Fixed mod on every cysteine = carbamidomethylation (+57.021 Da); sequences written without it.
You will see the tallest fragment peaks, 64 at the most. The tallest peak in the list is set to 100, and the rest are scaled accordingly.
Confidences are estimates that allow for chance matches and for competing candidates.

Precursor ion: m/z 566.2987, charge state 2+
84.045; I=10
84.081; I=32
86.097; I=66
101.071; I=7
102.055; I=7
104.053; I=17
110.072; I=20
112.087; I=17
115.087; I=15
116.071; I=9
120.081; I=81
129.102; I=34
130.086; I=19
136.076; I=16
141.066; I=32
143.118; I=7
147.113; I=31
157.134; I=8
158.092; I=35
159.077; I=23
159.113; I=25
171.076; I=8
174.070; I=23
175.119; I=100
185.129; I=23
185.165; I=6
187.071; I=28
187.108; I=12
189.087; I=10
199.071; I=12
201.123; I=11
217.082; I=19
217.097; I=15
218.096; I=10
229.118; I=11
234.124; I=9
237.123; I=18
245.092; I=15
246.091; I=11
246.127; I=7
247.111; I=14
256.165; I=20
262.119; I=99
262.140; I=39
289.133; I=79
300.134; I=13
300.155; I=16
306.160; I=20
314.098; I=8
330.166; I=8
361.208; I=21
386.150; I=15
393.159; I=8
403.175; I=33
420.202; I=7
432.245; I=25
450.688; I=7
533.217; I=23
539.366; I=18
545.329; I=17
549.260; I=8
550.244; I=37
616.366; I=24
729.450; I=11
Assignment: ADTDLALAVDK
Match probability: 99%
Formula: C48H82N12O19; Monoisotopic mass: 1130.5819 Da; Intensity explained: 29%; Backbone bonds with an ion: 8 of 10; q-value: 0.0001; Residues the ladder does not order: A1-D2, T3-D4
Assigned peaks:
84.045; I=10 <none>
84.081; I=32 <immonium K-NH3>
86.097; I=66 <immonium L/I>
101.071; I=7 <none>
102.055; I=7 <none>
104.053; I=17 <none>
110.072; I=20 <none>
112.087; I=17 <none>
115.087; I=15 <none>
116.071; I=9 <none>
120.081; I=81 <none>
129.102; I=34 <y1-H2O>
130.086; I=19 <y1-NH3>
136.076; I=16 <none>
141.066; I=32 <none>
143.118; I=7 <none>
147.113; I=31 <y1>
157.134; I=8 <none>
158.092; I=35 <none>
159.077; I=23 <a2>
159.113; I=25 <none>
171.076; I=8 <none>
174.070; I=23 <none>
175.119; I=100 <none>
185.129; I=23 <none>
185.165; I=6 <none>
187.071; I=28 <b2>
187.108; I=12 <none>
189.087; I=10 <none>
199.071; I=12 <none>
201.123; I=11 <none>
217.082; I=19 <none>
217.097; I=15 <none>
218.096; I=10 <none>
229.118; I=11 <none>
234.124; I=9 <none>
237.123; I=18 <none>
245.092; I=15 <none>
246.091; I=11 <none>
246.127; I=7 <none>
247.111; I=14 <none>
256.165; I=20 <int. ALA>
262.119; I=99 <none>
262.140; I=39 <y2>
289.133; I=79 <none>
300.134; I=13 <none>
300.155; I=16 <int. DLA>
306.160; I=20 <none>
314.098; I=8 <none>
330.166; I=8 <int. TDL>
361.208; I=21 <y3>
386.150; I=15 <none>
393.159; I=8 <none>
403.175; I=33 <none>
420.202; I=7 <none>
432.245; I=25 <y4>
450.688; I=7 <none>
533.217; I=23 <none>
539.366; I=18 <none>
545.329; I=17 <y5>
549.260; I=8 <none>
550.244; I=37 <none>
616.366; I=24 <y6>
729.450; I=11 <y7>

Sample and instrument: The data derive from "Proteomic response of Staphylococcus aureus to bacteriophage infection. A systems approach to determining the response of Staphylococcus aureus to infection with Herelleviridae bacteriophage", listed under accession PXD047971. Origin (species): Staphylococcus aureus. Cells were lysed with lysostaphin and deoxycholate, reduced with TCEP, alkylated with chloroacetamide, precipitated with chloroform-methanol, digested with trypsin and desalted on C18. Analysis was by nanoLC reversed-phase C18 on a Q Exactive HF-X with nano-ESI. Sample conditions: strain: SA191REV (sequence type 239); material: cells; medium: LB. The protease here was trypsin.